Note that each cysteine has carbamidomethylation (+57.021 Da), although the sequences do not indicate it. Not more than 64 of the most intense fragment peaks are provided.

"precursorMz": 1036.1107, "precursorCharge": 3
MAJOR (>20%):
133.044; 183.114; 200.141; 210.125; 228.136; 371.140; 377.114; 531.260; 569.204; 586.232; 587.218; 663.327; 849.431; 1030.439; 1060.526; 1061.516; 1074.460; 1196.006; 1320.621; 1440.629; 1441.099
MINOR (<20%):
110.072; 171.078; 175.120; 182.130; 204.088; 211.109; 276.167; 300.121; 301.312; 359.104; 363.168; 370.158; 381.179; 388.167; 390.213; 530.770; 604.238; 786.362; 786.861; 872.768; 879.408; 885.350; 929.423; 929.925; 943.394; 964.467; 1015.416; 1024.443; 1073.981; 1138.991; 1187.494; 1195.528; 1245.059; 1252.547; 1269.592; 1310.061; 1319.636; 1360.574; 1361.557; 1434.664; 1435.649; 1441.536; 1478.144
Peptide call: QVCTDINECETGQHNCVPN[+0.9840]SVCINTR (confidence 95%)
Precursor error: +3.0 ppm; Intensity explained: 60%; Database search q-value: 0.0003; Organism: Homo sapiens; Measured neutral mass: 3105.310 Da; Order taken from the database: Q1-V2, T4-D5, N7-E8, C9-E10, T11-Q13, C16-V17, S20-V21, C22-I23
Fragment ions:
  200.14 a2
  1061.52 y9
  1030.44 precursor-NH3 3+
  371.14 b3-NH3
  228.14 b2
  133.04 immonium C(cam)
  849.43 y7
  587.22 b5-NH3
  531.26 y9 2+
  377.11 internal-CTD
  663.33 y5
  1320.62 y11
  210.13 b2-H2O
  586.23 b5-H2O
  929.93 y16 2+ isotope
  359.10 internal-CTD-H2O
  388.17 b3
  1195.53 y20 2+
  786.86 y13 2+ isotope
  276.17 y2
  370.16 b3-H2O
  964.47 y8
  390.21 y3
  110.07 immonium H
  1073.98 y18 2+
  211.11 b2-NH3
  175.12 y1
  929.42 y16 2+
  943.39 b8-NH3
  604.24 b5
  1434.66 y12
  300.12 internal-PN[+0.9840]S
  885.35 b15-NH3 2+
  786.36 y13 2+

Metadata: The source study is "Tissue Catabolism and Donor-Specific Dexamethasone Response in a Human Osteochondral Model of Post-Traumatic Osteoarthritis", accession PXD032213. Species of origin: Homo sapiens. Sample details: material: explant culture medium; clinical group: normal (Collins grade 0-1); treatment: mechanical injury + TNF-alpha/IL-6/sIL-6R; dose: 60% strain impact; 25 ng/mL TNF-alpha + 50 ng/mL IL-6 + 250 ng/mL sIL-6R; time: pooled medium days 3-21; medium: low-glucose phenol red-free DMEM. Proteolysis was carried out with trypsin. These are HCD spectra acquired on Q Exactive HF-X.